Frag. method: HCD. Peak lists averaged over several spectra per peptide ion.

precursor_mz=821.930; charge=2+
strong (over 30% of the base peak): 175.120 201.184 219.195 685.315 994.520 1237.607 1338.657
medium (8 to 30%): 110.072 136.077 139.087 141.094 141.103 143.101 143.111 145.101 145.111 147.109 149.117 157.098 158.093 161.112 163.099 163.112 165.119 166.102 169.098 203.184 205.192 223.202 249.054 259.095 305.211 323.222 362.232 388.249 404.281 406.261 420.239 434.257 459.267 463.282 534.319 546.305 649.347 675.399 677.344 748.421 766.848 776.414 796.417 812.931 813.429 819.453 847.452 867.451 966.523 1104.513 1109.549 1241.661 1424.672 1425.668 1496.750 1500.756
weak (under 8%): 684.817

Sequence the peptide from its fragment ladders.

A precursor at m/z 821.930 with charge 2+ means a neutral mass of 1641.845 Da.

Take water plus a proton (19.018) as the start and read the y series from the C-terminus:
y1 175.120: +156.102 = R
y? 459.267: +284.147 = a gap consistent with F + H, or Q + R
y? 546.305: +87.038 = S
y? 677.344: +131.039 = M
y? 776.414: +99.070 = V
y? 847.452: +71.038 = A
y? 994.520: +147.068 = F
y? 1109.549: +115.029 = D
y? 1237.607: +128.058 = a gap consistent with Q, or A + G
Delta mass, final y ion to intact peptide (MH+): 405.25 = T with the terminal +304.21

Stepping through the b ions from the N-terminus, beginning from a proton (1.007):
b1 406.261: +405.254 = T with the terminal +304.21
b2 463.282: +57.021 = G
b3 534.319: +71.037 = A
b4 649.347: +115.028 = D
b5 796.417: +147.070 = F
b6 867.451: +71.034 = A
b7 966.523: +99.072 = V

Together the steps give [+304.2054]-TGADFAVMS{284.147}R, with each open stretch written as its mass.

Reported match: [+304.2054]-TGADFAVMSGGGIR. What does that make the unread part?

284.147: GGGI, 284.148 by calculation
Peptide mass: 1641.845 Da (calculated).

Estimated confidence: almost certain
Fragment assignments: 175.120 [y1], 994.520 [y10], 1237.607 [y13], 649.347 [b4], 813.429 [parent-17^2+], 406.261 [b1], 305.211 [cleaved tag], 677.344 [y7], 812.931 [parent-18^2+], 847.452 [y9], 546.305 [y6], 1109.549 [y11], 776.414 [y8], 867.451 [b6], 463.282 [b2], 966.523 [b7], 158.093 [y1-17], 796.417 [b5], 534.319 [b3], 459.267 [y5]